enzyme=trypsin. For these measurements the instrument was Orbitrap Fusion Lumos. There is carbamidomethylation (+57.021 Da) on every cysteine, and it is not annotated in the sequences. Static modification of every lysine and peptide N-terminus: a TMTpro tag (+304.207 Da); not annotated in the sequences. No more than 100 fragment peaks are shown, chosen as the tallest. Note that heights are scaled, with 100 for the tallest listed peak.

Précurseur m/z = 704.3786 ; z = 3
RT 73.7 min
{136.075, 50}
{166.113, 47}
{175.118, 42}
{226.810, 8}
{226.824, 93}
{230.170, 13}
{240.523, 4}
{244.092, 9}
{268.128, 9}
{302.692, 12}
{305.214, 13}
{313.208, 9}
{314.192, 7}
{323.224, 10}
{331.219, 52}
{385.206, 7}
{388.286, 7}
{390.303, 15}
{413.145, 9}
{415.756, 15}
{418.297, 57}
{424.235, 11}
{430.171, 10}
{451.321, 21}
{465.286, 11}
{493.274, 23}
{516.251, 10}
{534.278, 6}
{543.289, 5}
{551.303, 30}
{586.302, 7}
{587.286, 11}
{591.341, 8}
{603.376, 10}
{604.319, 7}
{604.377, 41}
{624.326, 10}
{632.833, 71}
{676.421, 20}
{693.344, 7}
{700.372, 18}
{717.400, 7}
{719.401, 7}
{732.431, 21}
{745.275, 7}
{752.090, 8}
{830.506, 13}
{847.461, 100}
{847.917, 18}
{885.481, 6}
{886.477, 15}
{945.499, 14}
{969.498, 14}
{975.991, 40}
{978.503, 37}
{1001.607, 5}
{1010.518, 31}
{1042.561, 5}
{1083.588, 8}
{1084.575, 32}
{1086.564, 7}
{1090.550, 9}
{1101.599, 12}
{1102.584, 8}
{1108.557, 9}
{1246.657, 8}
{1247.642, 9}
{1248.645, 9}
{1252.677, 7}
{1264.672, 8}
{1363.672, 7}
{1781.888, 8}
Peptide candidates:
- LWQDYPTSVLASDRR (very strong, 99%)
Calculated monoisotopic mass: 2110.1132 Da; Error: +0.4 ppm; Share of listed intensity explained: 61%; Cleavages seen: 9 of 14; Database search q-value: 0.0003; Measured neutral mass: 2110.114 Da; Residues whose order the peaks leave open: P6-V9, A11-D13
Matched peaks:
| m/z | ion |
|---|---|
| 136.075 | Y immonium |
| 166.113 | y2 2+ |
| 175.118 | y1 |
| 244.092 | int. QD |
| 305.214 | whole tag |
| 313.208 | y2-H2O |
| 314.192 | y2-NH3 |
| 331.219 | y2 |
| 385.206 | int. PTSV |
| 390.303 | a1 |
| 418.297 | b1 |
| 430.171 | int. WQD |
| 516.251 | y4-NH3 |
| 551.303 | y10 2+ |
| 586.302 | y5-H2O |
| 587.286 | y5-NH3 |
| 604.319 | y5 |
| 604.377 | b2 |
| 624.326 | y11-NH3 2+ |
| 632.833 | y11 2+ |
| 700.372 | y6-NH3 |
| 717.400 | y6 |
| 732.431 | b3 |
| 847.461 | b4 |
| 885.481 | y8-H2O |
| 886.477 | y8-NH3 |
| 1010.518 | b5 |
| 1083.588 | y10-H2O |
| 1084.575 | y10-NH3 |
| 1090.550 | b6-NH3 |
| 1101.599 | y10 |
| 1246.657 | y11-H2O |
| 1247.642 | y11-NH3 |
| 1248.645 | y11-NH3 iso1 |
| 1264.672 | y11 |